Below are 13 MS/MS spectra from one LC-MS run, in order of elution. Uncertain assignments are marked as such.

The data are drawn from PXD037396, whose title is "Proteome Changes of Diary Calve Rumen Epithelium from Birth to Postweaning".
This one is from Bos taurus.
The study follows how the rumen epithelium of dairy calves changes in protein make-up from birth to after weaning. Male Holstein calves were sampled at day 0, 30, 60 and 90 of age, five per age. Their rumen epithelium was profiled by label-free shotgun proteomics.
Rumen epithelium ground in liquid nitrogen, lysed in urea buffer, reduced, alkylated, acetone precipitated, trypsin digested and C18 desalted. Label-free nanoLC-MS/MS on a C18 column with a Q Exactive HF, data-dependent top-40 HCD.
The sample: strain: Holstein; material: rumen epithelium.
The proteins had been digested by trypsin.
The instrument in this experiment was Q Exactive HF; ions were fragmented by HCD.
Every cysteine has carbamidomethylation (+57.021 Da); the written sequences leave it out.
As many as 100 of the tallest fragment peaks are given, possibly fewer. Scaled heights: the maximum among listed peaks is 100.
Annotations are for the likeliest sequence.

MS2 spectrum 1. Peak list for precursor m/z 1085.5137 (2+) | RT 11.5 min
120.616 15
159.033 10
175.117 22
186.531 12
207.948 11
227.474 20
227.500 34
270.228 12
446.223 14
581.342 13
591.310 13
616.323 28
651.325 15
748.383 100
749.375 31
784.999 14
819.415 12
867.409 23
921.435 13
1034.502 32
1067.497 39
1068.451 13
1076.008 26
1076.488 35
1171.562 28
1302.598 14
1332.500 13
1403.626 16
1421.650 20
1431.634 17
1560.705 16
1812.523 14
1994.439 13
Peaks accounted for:
175.117 → y1
651.325 → y6
748.383 → y7
819.415 → y8
1034.502 → y10
1171.562 → y11
1302.598 → y12
1431.634 → y13
867.409 → b8
1403.626 → b13-H2O
1076.008 → precursor-H2O²⁺
1076.488 → precursor-NH3²⁺
Leading candidate: LTVASHEEMHNTAPPGQGHR selected as M+1
How sure: 90%
Molecular formula: C90H141N31O30S | Calculated monoisotopic mass: 2168.0181 Da | From protein: Protein S100-A9 (S100A9, P28783) | Protein positions: 86-105 | Observed mass: 2169.013 Da (M+1 peak) | Order taken from the database: L1-E7, N11-T12, P15-H19

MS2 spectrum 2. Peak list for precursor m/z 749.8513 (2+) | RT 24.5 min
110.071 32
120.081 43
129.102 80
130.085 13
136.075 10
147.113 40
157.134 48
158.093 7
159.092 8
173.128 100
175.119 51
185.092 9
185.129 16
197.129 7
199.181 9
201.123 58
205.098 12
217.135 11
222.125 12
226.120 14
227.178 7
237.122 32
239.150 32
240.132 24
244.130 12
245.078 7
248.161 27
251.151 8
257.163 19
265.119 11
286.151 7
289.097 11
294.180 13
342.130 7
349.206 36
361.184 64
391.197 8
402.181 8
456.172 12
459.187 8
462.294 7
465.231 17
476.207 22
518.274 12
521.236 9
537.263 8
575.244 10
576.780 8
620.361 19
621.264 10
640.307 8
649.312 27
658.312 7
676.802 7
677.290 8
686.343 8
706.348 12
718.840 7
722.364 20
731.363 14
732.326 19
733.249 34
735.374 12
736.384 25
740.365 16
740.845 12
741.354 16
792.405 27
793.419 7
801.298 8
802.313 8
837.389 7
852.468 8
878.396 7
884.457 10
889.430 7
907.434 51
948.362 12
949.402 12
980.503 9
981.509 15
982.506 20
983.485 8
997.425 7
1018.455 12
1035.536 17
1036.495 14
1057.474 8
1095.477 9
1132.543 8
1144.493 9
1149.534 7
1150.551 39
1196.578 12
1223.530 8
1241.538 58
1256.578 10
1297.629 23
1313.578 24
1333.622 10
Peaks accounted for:
147.113 → y1
294.180 → y2
722.364 → y6
837.389 → y7
997.425 → y8
1144.493 → y9
1241.538 → y10
621.264 → y10²⁺
257.163 → b2
129.102 → y1-H2O
130.085 → y1-NH3
1223.530 → y10-H2O
676.802 → y11-NH3²⁺
239.150 → b2-H2O
240.132 → b2-NH3
740.845 → precursor-NH3²⁺
110.071 → imm. H
120.081 → imm. F
Leading candidate: KQPFCDGSHFFK selected as M+1
How sure: 99%
Molecular formula: C69H96N18O18S | Calculated monoisotopic mass: 1496.6871 Da | Observed mass: 1497.688 Da (M+1 peak) | Order taken from the database: K1-Q2, G7-F10

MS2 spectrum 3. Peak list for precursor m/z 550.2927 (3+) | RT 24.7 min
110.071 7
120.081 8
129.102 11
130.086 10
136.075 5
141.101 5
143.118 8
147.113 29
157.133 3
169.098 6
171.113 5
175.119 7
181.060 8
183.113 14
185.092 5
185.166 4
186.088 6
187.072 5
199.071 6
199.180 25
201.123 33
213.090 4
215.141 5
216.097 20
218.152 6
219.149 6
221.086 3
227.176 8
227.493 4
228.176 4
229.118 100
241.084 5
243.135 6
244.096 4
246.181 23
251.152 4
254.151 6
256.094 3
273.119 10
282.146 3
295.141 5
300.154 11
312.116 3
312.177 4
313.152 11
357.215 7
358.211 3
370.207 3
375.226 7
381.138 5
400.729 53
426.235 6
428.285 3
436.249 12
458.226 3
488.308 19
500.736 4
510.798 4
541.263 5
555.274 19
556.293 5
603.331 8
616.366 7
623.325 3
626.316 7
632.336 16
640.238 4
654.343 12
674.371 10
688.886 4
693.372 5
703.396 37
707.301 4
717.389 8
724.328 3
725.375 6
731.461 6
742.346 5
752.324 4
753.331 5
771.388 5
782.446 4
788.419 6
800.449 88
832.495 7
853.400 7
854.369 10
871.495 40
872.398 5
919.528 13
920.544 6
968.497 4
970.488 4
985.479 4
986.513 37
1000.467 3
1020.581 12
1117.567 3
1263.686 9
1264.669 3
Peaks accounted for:
147.113 → y1
218.152 → y2
428.285 → y4
731.461 → y6
832.495 → y7
919.528 → y8
1020.581 → y9
510.798 → y9²⁺
1263.686 → y12
632.336 → y12²⁺
688.886 → y13²⁺
717.389 → y14²⁺
216.097 → b2
273.119 → b3
129.102 → y1-H2O
130.086 → y1-NH3
201.123 → y2-NH3
623.325 → y12-H2O²⁺
199.071 → b2-NH3
256.094 → b3-NH3
120.081 → imm. F
Leading candidate: SQGLGGETSTFRPIAK
How sure: 99%
Molecular formula: C71H117N21O24 | Calculated monoisotopic mass: 1647.8580 Da | From protein: Plakophilin-3 (PKP3, Q08DQ0) | Protein positions: 95-110 | Observed mass: 1647.856 Da | Order taken from the database: S1-Q2, G5-E7, F11-R12, P13-I14

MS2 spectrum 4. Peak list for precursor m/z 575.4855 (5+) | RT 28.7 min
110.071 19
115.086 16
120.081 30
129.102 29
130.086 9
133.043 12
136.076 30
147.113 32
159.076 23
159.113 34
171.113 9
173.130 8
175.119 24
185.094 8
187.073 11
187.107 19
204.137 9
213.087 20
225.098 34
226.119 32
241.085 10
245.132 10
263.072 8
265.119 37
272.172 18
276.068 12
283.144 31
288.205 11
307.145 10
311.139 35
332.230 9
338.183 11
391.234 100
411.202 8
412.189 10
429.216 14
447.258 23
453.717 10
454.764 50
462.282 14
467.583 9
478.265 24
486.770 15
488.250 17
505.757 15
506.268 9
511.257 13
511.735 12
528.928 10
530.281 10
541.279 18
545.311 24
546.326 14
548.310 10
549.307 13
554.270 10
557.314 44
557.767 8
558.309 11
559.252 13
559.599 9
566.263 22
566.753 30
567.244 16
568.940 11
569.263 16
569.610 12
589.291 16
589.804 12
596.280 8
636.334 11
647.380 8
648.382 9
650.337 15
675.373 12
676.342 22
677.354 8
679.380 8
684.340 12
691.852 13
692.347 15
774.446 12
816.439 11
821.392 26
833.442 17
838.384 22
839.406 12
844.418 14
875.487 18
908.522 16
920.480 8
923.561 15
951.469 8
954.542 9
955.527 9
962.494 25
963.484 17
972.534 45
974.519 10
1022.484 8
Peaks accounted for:
147.113 → y1
332.230 → y3
447.258 → y4
546.326 → y5
675.373 → y6
774.446 → y7
875.487 → y8
972.534 → y9
486.770 → y9²⁺
225.098 → b2
338.183 → b3
679.380 → b6
816.439 → b7
505.757 → b9²⁺
541.279 → b10²⁺
650.337 → b12²⁺
467.583 → b13³⁺
838.384 → b15²⁺
559.252 → b15³⁺
129.102 → y1-H2O
130.086 → y1-NH3
954.542 → y9-H2O
955.527 → y9-NH3
478.265 → y9-NH3²⁺
691.852 → b13-H2O²⁺
110.071 → imm. H
120.081 → imm. F
133.043 → imm. C(cam)
Leading candidate: SHIDIIHGHAAFTCDPQPTVEVN[+0.9840]GKK selected as M+1
How sure: 80%
Observed mass: 2872.391 Da (M+1 peak)

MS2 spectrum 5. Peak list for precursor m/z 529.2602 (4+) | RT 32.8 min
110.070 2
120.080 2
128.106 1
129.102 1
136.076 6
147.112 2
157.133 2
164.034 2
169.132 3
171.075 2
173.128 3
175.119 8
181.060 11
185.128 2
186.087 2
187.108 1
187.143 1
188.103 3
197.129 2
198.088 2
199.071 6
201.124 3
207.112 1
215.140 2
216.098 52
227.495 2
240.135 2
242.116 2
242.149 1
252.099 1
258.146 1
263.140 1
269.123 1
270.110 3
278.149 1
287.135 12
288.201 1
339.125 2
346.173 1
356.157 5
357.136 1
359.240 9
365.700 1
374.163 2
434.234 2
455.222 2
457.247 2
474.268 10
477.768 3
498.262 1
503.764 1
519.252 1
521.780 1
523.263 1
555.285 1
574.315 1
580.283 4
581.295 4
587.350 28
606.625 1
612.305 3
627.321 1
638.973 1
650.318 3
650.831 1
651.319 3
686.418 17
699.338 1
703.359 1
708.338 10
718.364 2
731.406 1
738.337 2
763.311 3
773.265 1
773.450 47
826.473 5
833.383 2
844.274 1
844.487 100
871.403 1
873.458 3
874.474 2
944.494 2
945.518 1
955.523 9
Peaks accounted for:
175.119 → y1
434.234 → y4
581.295 → y5
718.364 → y6
833.383 → y7
612.305 → y10²⁺
738.337 → y12²⁺
201.124 → b2
873.458 → b8-H2O
173.128 → a2
110.070 → imm. H
120.080 → imm. F
136.076 → imm. Y
Leading candidate: VTPVELHDYVQN[+0.9840]HFTSAR
How sure: 75%
Lower-ranked matches: VTPVELHDYVQ[+0.9840]NHFTSAR (prob. 5%)
Observed mass: 2113.012 Da

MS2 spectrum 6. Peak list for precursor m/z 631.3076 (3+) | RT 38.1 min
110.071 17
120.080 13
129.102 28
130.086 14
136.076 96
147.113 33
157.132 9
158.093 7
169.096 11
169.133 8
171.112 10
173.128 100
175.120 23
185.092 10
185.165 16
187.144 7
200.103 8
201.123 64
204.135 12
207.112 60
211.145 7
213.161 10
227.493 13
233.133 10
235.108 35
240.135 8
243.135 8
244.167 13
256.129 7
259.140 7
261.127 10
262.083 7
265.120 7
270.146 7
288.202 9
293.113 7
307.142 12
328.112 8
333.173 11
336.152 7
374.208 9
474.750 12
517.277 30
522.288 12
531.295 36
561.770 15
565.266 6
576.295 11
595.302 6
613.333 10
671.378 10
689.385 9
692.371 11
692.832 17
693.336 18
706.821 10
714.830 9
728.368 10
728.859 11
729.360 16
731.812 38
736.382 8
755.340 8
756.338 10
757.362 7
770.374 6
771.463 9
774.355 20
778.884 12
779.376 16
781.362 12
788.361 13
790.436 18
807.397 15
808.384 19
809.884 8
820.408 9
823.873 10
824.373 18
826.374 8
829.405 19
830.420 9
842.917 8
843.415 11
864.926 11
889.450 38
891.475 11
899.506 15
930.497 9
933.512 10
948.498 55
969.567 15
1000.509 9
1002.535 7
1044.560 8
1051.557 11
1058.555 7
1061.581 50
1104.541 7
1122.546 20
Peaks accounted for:
147.113 → y1
771.463 → y7
1122.546 → y10
561.770 → y10²⁺
692.832 → y12²⁺
728.368 → y13²⁺
778.884 → y14²⁺
829.405 → y15²⁺
864.926 → y16²⁺
235.108 → b2
336.152 → b3
770.374 → b7
129.102 → y1-H2O
130.086 → y1-NH3
1104.541 → y10-H2O
820.408 → y15-H2O²⁺
207.112 → a2
136.076 → imm. Y
693.336 → y12²⁺ isotope
Leading candidate: YATTAYVPSEQVNLAVK with a calcium ion in place of two protons (+37.947 Da); the site is not settled
How sure: 90%
From protein: Alpha-2-macroglobulin like 1 (A2ML1, F1MB32) | Protein positions: 1255-1271 | Observed mass: 1890.901 Da

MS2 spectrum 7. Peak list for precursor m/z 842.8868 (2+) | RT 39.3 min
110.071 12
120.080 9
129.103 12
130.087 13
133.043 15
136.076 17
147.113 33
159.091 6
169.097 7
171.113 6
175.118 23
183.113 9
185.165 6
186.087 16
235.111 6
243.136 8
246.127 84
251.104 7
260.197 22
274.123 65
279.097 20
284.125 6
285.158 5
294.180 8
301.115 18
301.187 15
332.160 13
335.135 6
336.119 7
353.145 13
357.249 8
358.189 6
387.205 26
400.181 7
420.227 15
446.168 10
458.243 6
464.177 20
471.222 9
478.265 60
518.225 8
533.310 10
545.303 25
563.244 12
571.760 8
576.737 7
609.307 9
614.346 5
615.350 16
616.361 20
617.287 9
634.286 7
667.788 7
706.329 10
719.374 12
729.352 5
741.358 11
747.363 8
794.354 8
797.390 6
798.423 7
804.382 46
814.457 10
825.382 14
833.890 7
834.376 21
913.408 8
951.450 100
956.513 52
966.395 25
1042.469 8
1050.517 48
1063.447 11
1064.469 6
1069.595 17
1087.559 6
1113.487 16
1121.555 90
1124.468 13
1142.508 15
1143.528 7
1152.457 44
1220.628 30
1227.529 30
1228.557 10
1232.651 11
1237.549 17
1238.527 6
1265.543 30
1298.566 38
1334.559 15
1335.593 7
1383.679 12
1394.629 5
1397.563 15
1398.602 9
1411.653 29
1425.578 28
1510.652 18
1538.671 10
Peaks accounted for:
147.113 → y1
260.197 → y2
420.227 → y3
533.310 → y4
719.374 → y6
913.408 → y8
1113.487 → y10
1227.529 → y11
1298.566 → y12
1411.653 → y13
706.329 → y13²⁺
274.123 → b2
387.205 → b3
458.243 → b4
966.395 → b9
1152.457 → b11
1265.543 → b12
1425.578 → b13
1538.671 → b14
129.103 → y1-H2O
130.087 → y1-NH3
1394.629 → y13-NH3
133.043 → a1
246.127 → a2
1124.468 → a11
1237.549 → a12
834.376 → precursor-NH3²⁺
Leading candidate: CLLANAEGDGELCIK and a sodium ion in place of a proton (+21.982 Da), position not fixed by the fragments
How sure: 90%
Observed mass: 1683.759 Da

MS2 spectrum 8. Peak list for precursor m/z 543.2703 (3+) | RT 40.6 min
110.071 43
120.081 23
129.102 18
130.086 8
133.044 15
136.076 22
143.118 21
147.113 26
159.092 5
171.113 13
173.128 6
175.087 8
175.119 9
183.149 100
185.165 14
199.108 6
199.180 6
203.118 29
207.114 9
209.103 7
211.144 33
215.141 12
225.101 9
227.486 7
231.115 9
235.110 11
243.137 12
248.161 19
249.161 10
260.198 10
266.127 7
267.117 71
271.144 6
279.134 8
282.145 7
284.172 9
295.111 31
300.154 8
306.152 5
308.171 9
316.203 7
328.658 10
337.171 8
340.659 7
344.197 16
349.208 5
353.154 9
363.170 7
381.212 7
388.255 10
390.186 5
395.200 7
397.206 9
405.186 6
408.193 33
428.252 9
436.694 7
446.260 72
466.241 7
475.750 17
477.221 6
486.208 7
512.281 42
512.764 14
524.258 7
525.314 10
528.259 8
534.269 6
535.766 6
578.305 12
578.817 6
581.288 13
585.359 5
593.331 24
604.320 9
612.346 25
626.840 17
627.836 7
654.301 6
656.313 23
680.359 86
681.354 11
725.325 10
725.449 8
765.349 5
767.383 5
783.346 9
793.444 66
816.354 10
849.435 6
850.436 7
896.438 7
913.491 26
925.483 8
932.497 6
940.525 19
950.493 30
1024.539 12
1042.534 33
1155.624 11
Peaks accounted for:
147.113 → y1
260.198 → y2
388.255 → y3
525.314 → y4
612.346 → y5
913.491 → y8
1042.534 → y9
1155.624 → y10
626.840 → y11²⁺
129.102 → y1-H2O
130.086 → y1-NH3
512.764 → y9-H2O²⁺
110.071 → imm. H
133.044 → imm. C(cam)
Leading candidate: NCTPIEGMLSHQLK
How sure: 99%
Molecular formula: C68H114N20O22S2 | Calculated monoisotopic mass: 1626.7858 Da | From protein: Proliferation-associated protein 2G4 (PA2G4, Q3ZBH5) | Protein positions: 178-191 | Observed mass: 1626.789 Da | Termini: one end was not made by the enzyme | Order taken from the database: N1-T3, G7-L9

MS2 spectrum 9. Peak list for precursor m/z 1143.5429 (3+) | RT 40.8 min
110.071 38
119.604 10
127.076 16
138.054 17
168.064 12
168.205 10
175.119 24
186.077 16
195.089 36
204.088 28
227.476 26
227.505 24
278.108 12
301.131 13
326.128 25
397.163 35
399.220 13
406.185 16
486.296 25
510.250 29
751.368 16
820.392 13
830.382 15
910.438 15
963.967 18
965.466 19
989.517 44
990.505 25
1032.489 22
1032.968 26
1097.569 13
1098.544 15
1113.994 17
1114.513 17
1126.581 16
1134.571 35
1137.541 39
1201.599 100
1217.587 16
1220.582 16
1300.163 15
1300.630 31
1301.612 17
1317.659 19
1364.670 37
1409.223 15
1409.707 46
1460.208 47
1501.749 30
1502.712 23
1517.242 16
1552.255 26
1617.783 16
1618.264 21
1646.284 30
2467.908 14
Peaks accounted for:
175.119 → y1
406.185 → y3
820.392 → y7
990.505 → y9
1201.599 → y11
1364.670 → y12
1501.749 → y13
751.368 → y13²⁺
195.089 → b2
326.128 → b3
397.163 → b4
510.250 → b5
963.967 → b17²⁺
1032.489 → b18²⁺
1113.994 → b19²⁺
830.382 → b15-NH3²⁺
1502.712 → b27-H2O²⁺
1618.264 → b29-H2O²⁺
1137.541 → precursor-NH3³⁺
301.131 → internal-HY
110.071 → imm. H
Leading candidate: HGMALTSMYQNSNIQIHHYPNGIVTVN[+0.9840]CAR selected as M+1
How sure: 60%
Lower-ranked matches: HGMALTSMYQNSNIQIHHYPN[+0.9840]GIVTVNCAR selected as M+1 (prob. 30%)
From protein: Transforming growth factor-beta-induced protein ig-h3 (TGFBI, P55906) | Protein positions: 187-216 | Observed mass: 3427.607 Da (M+1 peak)

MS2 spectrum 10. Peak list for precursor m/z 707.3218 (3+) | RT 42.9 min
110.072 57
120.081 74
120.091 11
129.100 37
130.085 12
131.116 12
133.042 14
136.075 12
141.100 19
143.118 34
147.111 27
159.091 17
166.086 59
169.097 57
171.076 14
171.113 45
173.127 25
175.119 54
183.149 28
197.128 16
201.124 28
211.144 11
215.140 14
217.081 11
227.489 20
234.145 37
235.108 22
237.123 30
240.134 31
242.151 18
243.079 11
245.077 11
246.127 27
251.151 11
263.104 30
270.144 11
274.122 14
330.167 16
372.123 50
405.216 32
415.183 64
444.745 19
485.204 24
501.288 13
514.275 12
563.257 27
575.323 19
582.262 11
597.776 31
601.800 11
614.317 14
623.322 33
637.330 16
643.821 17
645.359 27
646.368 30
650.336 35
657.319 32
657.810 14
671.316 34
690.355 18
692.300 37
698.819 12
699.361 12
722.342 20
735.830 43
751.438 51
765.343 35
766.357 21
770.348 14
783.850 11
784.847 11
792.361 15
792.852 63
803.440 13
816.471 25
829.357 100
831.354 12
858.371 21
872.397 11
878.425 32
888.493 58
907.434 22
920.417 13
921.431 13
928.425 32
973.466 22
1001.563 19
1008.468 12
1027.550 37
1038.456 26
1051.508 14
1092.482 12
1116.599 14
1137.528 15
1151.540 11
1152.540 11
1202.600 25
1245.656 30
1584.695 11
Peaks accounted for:
166.086 → y1
237.123 → y2
242.151 → b2
405.216 → b3
671.316 → b5
907.434 → b7
1008.468 → b8
1137.528 → b9
597.776 → b10²⁺
735.830 → b12²⁺
1584.695 → b13
792.852 → b13²⁺
858.371 → b14²⁺
783.850 → b13-H2O²⁺
240.134 → internal-PAA
110.072 → imm. H
120.081 → imm. F
136.075 → imm. Y
Leading candidate: IQYHEHVTEGFENMPAAF
How sure: 99%
Molecular formula: C96H134N24O29S | Calculated monoisotopic mass: 2118.9469 Da | From protein: Prostaglandin reductase 1 (PTGR1, Q3SZJ4) | Protein positions: 296-313 | Observed mass: 2118.944 Da | Termini: one end was not made by the enzyme | Order taken from the database: I1-Q2, H4-E5, H6-V7, F11-E12, P15-A16

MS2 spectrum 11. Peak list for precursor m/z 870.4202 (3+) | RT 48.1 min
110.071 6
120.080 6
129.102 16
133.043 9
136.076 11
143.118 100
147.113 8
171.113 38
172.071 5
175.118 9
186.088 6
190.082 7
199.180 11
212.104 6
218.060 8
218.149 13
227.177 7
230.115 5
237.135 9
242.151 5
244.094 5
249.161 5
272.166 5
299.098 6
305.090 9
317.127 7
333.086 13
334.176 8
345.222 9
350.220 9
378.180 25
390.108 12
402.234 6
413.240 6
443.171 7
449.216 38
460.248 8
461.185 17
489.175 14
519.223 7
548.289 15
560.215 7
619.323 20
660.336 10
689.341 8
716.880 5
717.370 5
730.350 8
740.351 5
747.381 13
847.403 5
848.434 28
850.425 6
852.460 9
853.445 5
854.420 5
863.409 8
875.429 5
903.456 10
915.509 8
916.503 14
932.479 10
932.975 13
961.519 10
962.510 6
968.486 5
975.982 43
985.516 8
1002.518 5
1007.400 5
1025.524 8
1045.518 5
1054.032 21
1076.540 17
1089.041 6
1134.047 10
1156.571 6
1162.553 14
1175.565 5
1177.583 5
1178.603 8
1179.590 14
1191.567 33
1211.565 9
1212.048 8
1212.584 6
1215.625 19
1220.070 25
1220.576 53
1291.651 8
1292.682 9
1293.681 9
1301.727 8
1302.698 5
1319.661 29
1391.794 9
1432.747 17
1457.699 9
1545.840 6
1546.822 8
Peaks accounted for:
147.113 → y1
218.149 → y2
378.180 → y3
449.216 → y4
548.289 → y5
619.323 → y6
747.381 → y7
848.434 → y8
961.519 → y9
1076.540 → y10
1191.567 → y11
1319.661 → y12
660.336 → y12²⁺
1432.747 → y13
716.880 → y13²⁺
1545.840 → y14
852.460 → y16²⁺
932.479 → y17²⁺
975.982 → y18²⁺
1025.524 → y19²⁺
1054.032 → y20²⁺
1134.047 → y21²⁺
1162.553 → y22²⁺
1220.070 → y23²⁺
171.113 → b2
560.215 → b6
129.102 → y1-H2O
730.350 → y7-NH3
1045.518 → y20-NH3²⁺
1211.565 → y23-NH3²⁺
143.118 → a2
199.180 → internal-LL-CO
212.104 → internal-TQ-H2O
218.060 → internal-GC
227.177 → internal-LL
230.115 → internal-TQ
242.151 → internal-AVA
317.127 → internal-CGV
333.086 → internal-N[+0.9840]GC
390.108 → internal-N[+0.9840]GCG
133.043 → imm. C(cam)
932.975 → y17²⁺ isotope
1220.576 → y23²⁺ isotope
Leading candidate: AVN[+0.9840]GCGVSCSALLKDDITQAVACAK
How sure: 90%
Molecular formula: C106H181N31O39S3 | Calculated monoisotopic mass: 2608.2295 Da | Observed mass: 2608.239 Da | Order taken from the database: A1-V2, S10-A11

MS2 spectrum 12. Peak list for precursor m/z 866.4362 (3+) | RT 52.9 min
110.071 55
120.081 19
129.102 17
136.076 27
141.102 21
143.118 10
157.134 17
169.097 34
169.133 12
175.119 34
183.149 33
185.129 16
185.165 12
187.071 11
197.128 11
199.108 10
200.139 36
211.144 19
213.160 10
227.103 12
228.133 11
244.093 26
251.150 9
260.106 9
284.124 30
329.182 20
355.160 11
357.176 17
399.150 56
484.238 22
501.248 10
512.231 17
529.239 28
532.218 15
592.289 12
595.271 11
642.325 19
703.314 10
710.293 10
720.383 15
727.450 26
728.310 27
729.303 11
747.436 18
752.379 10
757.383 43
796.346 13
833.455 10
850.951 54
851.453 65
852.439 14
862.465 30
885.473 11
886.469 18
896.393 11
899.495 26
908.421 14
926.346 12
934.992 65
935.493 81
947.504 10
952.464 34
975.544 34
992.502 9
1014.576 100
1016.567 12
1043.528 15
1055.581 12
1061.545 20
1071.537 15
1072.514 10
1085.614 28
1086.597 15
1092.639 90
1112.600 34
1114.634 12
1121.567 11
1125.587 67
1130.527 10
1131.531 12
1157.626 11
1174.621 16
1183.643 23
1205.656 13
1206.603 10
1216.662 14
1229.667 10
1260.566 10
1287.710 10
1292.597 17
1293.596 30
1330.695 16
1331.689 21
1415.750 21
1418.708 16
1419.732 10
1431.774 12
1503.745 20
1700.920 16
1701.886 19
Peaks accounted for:
175.119 → y1
727.450 → y7
1114.634 → y10
1229.667 → y11
1415.750 → y12
886.469 → y15²⁺
934.992 → y16²⁺
1071.537 → y19²⁺
187.071 → b2
244.093 → b3
357.176 → b4
329.182 → a4
935.493 → y16²⁺ isotope
Leading candidate: GEGIVN[+0.9840]GTPEQVWDCVKPLAGTLR
How sure: 90%
Molecular formula: C113H181N31O37S | Calculated monoisotopic mass: 2596.2955 Da | From protein: StAR-related lipid transfer protein 5 (STARD5, A1A4M6) | Protein positions: 53-76 | Observed mass: 2596.287 Da | Order taken from the database: G1-E2, N6-T8, E10-V12, C15-K17, P18-L23

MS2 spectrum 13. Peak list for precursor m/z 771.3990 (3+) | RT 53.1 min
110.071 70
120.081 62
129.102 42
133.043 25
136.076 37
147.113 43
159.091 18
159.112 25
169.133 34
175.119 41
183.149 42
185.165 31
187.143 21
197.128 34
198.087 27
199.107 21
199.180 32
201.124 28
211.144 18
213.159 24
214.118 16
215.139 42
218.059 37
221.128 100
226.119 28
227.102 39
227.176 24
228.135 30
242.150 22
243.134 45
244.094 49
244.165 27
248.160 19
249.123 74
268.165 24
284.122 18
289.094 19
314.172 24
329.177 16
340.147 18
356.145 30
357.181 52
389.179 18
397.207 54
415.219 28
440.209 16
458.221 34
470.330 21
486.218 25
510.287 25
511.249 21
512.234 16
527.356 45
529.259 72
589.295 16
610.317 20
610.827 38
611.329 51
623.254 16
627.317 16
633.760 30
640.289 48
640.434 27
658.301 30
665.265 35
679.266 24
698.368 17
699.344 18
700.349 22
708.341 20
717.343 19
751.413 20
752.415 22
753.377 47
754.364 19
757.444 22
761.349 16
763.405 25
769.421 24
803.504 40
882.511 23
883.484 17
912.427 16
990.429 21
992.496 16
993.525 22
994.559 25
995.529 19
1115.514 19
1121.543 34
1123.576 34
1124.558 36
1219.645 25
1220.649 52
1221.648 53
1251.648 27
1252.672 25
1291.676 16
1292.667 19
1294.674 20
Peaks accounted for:
147.113 → y1
187.143 → y3²⁺
470.330 → y4
527.356 → y5
640.434 → y6
803.504 → y7
218.059 → b2
289.094 → b3
129.102 → y1-H2O
133.043 → imm. C(cam)
136.076 → imm. Y
Leading candidate: GCASTGVIM[+15.9949]SVNNSLYLGPILK selected as M+2
How sure: 70%
Lower-ranked matches: GCASTGVIM[+15.9949]SVN[+0.9840]NSLYLGPILK selected as M+1 (prob. 10%); GCASTGVIM[+15.9949]SVNN[+0.9840]SLYLGPILK selected as M+1 (prob. 5%)
From protein: Short-chain specific acyl-CoA dehydrogenase, mitochondrial (ACADS, Q3ZBF6) | Protein positions: 108-129 | Observed mass: 2311.175 Da (M+2 peak)